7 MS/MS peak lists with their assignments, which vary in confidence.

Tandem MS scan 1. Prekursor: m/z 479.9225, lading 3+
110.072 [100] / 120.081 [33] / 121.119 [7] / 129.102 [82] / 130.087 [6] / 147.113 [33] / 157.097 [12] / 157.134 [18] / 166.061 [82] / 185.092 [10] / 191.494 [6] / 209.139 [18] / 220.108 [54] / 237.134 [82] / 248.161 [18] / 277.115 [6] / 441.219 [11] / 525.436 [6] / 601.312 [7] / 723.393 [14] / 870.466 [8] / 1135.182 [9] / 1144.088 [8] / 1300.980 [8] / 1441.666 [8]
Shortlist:
* VHPSFFKEFATK, probability 0.90
PTMs: none
Elemental formula: C70H100N16O17
Share of listed intensity explained: 66%
Protein: Uncharacterized protein (NVIE_005330, A0A060HDC1)
Identified fragments: 110.072: imm H | 120.081: imm F | 129.102: y1-H2O | 130.087: y1-NH3 | 147.113: y1 | 157.097: internal PS-CO | 185.092: internal PS | 209.139: a2 | 237.134: b2 | 248.161: y2 | 277.115: internal EF | 601.312: y10^2+ | 723.393: y6 | 870.466: y7

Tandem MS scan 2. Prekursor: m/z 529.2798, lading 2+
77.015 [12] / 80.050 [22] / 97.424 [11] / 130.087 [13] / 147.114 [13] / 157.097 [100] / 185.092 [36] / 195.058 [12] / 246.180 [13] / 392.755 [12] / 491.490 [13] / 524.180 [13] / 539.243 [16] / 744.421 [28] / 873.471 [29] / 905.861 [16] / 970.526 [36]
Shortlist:
* SPEGIEQAVK, probability 0.99
PTMs: none
Elemental formula: C45H76N12O17
Share of listed intensity explained: 68%
Protein: Exosome complex RNA-binding protein (ecr, A0A060HLZ5)
Identified fragments: 130.087: y1-NH3 | 147.114: y1 | 157.097: a2 | 185.092: b2 | 246.180: y2 | 744.421: y7 | 873.471: y8 | 970.526: y9

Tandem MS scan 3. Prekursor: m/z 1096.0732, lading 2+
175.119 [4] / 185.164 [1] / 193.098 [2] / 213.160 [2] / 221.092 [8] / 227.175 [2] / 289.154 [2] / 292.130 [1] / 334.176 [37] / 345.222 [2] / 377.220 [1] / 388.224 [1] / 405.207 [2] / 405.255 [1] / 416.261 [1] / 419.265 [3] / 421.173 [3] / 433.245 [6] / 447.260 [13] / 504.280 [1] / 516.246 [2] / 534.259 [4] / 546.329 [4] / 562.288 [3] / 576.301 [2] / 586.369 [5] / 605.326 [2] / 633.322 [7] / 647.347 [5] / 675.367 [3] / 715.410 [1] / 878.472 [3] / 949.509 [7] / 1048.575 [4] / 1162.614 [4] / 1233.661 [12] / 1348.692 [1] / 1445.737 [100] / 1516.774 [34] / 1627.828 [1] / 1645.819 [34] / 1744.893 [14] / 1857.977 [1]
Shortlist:
* GYIIVEAPDANVAYEGLAGIR, probability 0.99
PTMs: none
Elemental formula: C99H155N25O31
Share of listed intensity explained: 88%
Protein: Transcription elongation factor Spt5 (nusG, A0A060HBV1)
Identified fragments: 175.119: y1 | 185.164: internal IV-CO | 193.098: a2 | 213.160: internal IV | 221.092: b2 | 227.175: internal II | 334.176: b3 | 345.222: y3 | 416.261: y4 | 419.265: a4 | 421.173: internal AYEG | 447.260: b4 | 546.329: b5 | 586.369: y6 | 675.367: b6 | 715.410: y7 | 878.472: y8 | 949.509: y9 | 1048.575: y10 | 1162.614: y11 | 1233.661: y12 | 1348.692: y13 | 1445.737: y14 | 1516.774: y15 | 1645.819: y16 | 1744.893: y17 | 1857.977: y18

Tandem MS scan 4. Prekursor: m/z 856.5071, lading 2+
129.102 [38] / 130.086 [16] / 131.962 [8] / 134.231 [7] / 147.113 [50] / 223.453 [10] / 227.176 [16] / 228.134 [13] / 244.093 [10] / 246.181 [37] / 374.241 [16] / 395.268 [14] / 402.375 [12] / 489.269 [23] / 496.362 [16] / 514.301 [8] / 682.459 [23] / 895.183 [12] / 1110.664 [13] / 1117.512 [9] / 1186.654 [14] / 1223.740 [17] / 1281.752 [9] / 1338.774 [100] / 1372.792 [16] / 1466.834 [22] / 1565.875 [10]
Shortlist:
* RLLISVLNSNIDQVK, probability 0.99
PTMs: none
Elemental formula: C75H134N22O23
Share of listed intensity explained: 76%
Protein: Uncharacterized protein (NVIE_016560, A0A060HH70)
Identified fragments: 129.102: y1-H2O | 130.086: y1-NH3 | 147.113: y1 | 227.176: internal LL | 228.134: internal LN | 244.093: internal DQ | 246.181: y2 | 374.241: y3 | 489.269: y4 | 496.362: b4 | 682.459: b6 | 1110.664: b10 | 1223.740: b11 | 1338.774: b12 | 1466.834: b13

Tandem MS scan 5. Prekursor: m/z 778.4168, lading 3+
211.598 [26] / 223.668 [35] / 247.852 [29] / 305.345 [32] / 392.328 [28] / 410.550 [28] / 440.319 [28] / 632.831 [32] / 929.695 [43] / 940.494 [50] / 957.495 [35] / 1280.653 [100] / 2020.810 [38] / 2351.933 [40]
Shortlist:
* VVKLGAEDQLPPEAPKGDAAAEK, probability 0.60
Identified fragments: 440.319: b4 | 940.494: b9 | 957.495: y10 | 1280.653: y13

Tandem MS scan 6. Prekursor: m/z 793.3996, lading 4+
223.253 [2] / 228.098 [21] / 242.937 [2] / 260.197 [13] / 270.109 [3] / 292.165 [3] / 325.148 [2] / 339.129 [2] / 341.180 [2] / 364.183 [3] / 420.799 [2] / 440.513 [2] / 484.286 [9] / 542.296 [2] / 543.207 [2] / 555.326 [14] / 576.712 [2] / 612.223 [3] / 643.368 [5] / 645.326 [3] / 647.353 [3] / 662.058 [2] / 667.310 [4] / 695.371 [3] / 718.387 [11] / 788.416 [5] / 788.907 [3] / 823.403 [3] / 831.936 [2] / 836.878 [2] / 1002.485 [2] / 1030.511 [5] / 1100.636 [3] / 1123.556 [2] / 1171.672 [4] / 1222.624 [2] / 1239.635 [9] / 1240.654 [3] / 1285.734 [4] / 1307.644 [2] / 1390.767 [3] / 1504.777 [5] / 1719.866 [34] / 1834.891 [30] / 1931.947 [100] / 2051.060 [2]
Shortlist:
* ASSLYYKLNAGAPDGSADSMAALRSGLNELK, probability 0.90
PTMs: none
Elemental formula: C136H220N38O47S
Share of listed intensity explained: 76%
Protein: Uncharacterized protein (NVIE_014250, A0A060HK41)
Identified fragments: 228.098: b3-H2O | 260.197: y2 | 270.109: internal PDG | 292.165: internal YK | 341.180: b4-H2O | 364.183: internal SLY | 543.207: internal PDGSAD | 667.310: b6-H2O | 695.371: y13^2+ | 788.416: y15^2+ | 788.907: p-H2O^4+ | 823.403: y16-NH3^2+ | 831.936: y16^2+ | 1030.511: y21^2+ | 1100.636: y10 | 1171.672: y11 | 1222.624: b12-NH3 | 1239.635: b12 | 1504.777: y14 | 1719.866: y17 | 1834.891: y18 | 1931.947: y19

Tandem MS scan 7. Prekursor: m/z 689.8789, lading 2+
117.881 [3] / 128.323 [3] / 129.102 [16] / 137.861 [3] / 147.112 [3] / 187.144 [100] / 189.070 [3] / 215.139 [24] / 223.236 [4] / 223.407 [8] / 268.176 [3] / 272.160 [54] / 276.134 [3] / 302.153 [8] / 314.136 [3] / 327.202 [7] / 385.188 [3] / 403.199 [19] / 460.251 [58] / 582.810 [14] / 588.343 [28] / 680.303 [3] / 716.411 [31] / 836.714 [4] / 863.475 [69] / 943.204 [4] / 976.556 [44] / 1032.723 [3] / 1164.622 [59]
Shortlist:
* TLGMIFQKPSTR, probability 0.99
PTMs: none
Elemental formula: C61H103N17O17S
Share of listed intensity explained: 88%
Protein: Ornithine carbamoyltransferase (argF, A0A060HP68)
Identified fragments: 187.144: a2 | 189.070: internal GM | 215.139: b2 | 272.160: b3 | 276.134: internal FQ | 302.153: internal LGM | 385.188: b4-H2O | 403.199: b4 | 460.251: y4 | 582.810: y10^2+ | 588.343: y5 | 716.411: y6 | 863.475: y7 | 976.556: y8 | 1164.622: y10

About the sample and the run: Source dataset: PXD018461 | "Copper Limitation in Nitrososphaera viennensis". Sample: Nitrososphaera viennensis EN76. Proteins were proteolysed with trypsin. The instrument in this experiment was Q Exactive Plus. Peaks come from MaxQuant's processed lists, in which most multiply charged fragments are given as 1+.